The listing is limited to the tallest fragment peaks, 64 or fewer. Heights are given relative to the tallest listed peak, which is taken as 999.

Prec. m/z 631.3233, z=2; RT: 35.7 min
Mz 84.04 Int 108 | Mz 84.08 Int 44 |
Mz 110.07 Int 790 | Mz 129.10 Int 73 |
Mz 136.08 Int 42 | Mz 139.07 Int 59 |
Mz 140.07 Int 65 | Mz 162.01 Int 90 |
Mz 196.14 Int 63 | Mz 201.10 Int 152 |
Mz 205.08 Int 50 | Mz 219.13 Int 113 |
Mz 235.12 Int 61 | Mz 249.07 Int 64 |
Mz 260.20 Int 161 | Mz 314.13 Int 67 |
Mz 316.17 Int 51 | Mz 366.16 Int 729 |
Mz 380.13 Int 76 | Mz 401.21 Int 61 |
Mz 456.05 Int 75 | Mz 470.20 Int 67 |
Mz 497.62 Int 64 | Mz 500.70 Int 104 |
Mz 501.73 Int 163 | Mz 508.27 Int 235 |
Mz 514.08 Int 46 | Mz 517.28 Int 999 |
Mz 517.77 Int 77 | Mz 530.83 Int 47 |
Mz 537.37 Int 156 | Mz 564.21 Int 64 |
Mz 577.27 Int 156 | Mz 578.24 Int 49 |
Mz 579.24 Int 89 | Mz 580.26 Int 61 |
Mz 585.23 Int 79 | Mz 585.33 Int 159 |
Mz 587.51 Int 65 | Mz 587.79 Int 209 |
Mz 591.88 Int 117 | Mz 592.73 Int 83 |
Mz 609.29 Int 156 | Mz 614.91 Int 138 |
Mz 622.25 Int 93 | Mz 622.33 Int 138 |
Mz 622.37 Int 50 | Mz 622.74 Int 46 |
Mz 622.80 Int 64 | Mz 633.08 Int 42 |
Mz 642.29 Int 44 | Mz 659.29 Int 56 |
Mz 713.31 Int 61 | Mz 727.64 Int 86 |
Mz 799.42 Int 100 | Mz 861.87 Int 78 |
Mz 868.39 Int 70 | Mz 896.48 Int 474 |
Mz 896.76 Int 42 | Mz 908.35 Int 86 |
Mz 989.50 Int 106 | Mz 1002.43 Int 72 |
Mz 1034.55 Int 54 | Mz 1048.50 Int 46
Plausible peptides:
1. PMHPDVPGGNLK, probability 99%
Calculated mass: 1260.6285 Da; Mass error: +2.8 ppm; Matched intensity: 53%; Cleavages seen: 6 of 11; Protein match: Small ribosomal subunit protein eS6 (rps6E, I3R5R7); Protein positions: 62-73; Taxon: Haloferax mediterranei; Measured neutral mass: 1260.632 Da; Order not shown by the fragments: P1-M2, P7-N10, L11-K12
Peak annotations:
Mz 84.04 Int 108 = ? | Mz 84.08 Int 44 = ? |
Mz 110.07 Int 790 = imm. H | Mz 129.10 Int 73 = ? |
Mz 136.08 Int 42 = ? | Mz 139.07 Int 59 = ? |
Mz 140.07 Int 65 = ? | Mz 162.01 Int 90 = ? |
Mz 196.14 Int 63 = ? | Mz 201.10 Int 152 = a2 |
Mz 205.08 Int 50 = ? | Mz 219.13 Int 113 = ? |
Mz 235.12 Int 61 = ? | Mz 249.07 Int 64 = ? |
Mz 260.20 Int 161 = y2 | Mz 314.13 Int 67 = ? |
Mz 316.17 Int 51 = ? | Mz 366.16 Int 729 = b3 |
Mz 380.13 Int 76 = ? | Mz 401.21 Int 61 = ? |
Mz 456.05 Int 75 = ? | Mz 470.20 Int 67 = ? |
Mz 497.62 Int 64 = ? | Mz 500.70 Int 104 = ? |
Mz 501.73 Int 163 = b10^2+ | Mz 508.27 Int 235 = y10-H2O^2+ |
Mz 514.08 Int 46 = ? | Mz 517.28 Int 999 = y10^2+ |
Mz 517.77 Int 77 = ? | Mz 530.83 Int 47 = ? |
Mz 537.37 Int 156 = ? | Mz 564.21 Int 64 = ? |
Mz 577.27 Int 156 = ? | Mz 578.24 Int 49 = b5 |
Mz 579.24 Int 89 = ? | Mz 580.26 Int 61 = ? |
Mz 585.23 Int 79 = ? | Mz 585.33 Int 159 = y6 |
Mz 587.51 Int 65 = ? | Mz 587.79 Int 209 = ? |
Mz 591.88 Int 117 = ? | Mz 592.73 Int 83 = ? |
Mz 609.29 Int 156 = ? | Mz 614.91 Int 138 = ? |
Mz 622.25 Int 93 = ? | Mz 622.33 Int 138 = prec-H2O^2+ |
Mz 622.37 Int 50 = ? | Mz 622.74 Int 46 = ? |
Mz 622.80 Int 64 = prec-NH3^2+ | Mz 633.08 Int 42 = ? |
Mz 642.29 Int 44 = ? | Mz 659.29 Int 56 = b6-H2O |
Mz 713.31 Int 61 = ? | Mz 727.64 Int 86 = ? |
Mz 799.42 Int 100 = y8 | Mz 861.87 Int 78 = ? |
Mz 868.39 Int 70 = ? | Mz 896.48 Int 474 = y9 |
Mz 896.76 Int 42 = ? | Mz 908.35 Int 86 = ? |
Mz 989.50 Int 106 = ? | Mz 1002.43 Int 72 = b10 |
Mz 1034.55 Int 54 = ? | Mz 1048.50 Int 46 = ?

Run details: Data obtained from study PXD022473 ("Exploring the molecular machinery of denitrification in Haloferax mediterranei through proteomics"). The sample was sourced from Haloferax mediterranei ATCC 33500. Conditions of this sample: strain: R-4 (ATCC 33500); material: membrane fraction (detergent micelles); genotype: wild type; treatment: anaerobic with 50 mM nitrate (denitrifying); time: 6 days anaerobic incubation; medium: 20% salt water with 0.5% yeast extract; extract: Triton X-100 solubilised membrane proteins; method: reversed-phase peptide LC, positive ESI QTOF, Auto MS/MS. Protease: trypsin. MS/MS fragmentation: CID.